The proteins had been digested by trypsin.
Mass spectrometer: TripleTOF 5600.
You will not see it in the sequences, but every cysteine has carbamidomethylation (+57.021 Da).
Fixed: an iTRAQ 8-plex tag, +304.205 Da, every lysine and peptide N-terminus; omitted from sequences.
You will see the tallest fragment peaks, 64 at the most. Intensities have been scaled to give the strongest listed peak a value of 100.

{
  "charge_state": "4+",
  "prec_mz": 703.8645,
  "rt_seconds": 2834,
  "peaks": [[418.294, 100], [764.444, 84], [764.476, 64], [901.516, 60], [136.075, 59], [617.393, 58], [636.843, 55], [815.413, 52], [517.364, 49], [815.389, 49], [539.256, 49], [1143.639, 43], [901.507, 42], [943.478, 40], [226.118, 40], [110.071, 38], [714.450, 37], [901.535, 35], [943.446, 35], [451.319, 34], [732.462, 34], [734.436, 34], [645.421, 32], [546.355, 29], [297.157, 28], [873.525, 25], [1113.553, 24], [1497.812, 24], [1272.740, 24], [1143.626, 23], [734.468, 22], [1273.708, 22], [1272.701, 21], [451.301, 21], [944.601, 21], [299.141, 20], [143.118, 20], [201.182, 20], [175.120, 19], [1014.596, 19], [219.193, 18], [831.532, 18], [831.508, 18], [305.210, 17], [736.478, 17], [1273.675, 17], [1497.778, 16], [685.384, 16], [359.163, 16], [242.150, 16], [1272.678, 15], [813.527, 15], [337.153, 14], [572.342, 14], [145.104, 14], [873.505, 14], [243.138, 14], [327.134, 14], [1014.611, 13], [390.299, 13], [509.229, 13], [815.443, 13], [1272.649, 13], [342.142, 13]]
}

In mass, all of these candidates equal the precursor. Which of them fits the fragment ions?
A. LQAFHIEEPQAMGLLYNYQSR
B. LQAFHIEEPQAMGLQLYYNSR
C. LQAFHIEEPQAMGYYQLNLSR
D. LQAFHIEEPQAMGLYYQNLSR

Best fit: B

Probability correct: 99%
Peaks accounted for: 110.071 Imm-H | 136.075 Imm-Y | 175.120 y1 | 226.118 internal PQ | 242.150 internal LQ | 297.157 internal PQA | 299.141 internal YY-CO | 305.210 intact tag | 327.134 internal YY | 359.163 y3-NH3 | 390.299 a1 | 418.294 b1 | 539.256 y4 | 546.355 b2 | 617.393 b3 | 636.843 b8^2 | 685.384 b9^2 | 764.476 b4 | 815.413 y6 | 873.525 a5 | 901.516 b5 | 943.478 y7 | 1014.611 b6 | 1113.553 y9 | 1143.639 b7 | 1272.678 b8 | 1273.675 b8 iso1 | 1497.812 b10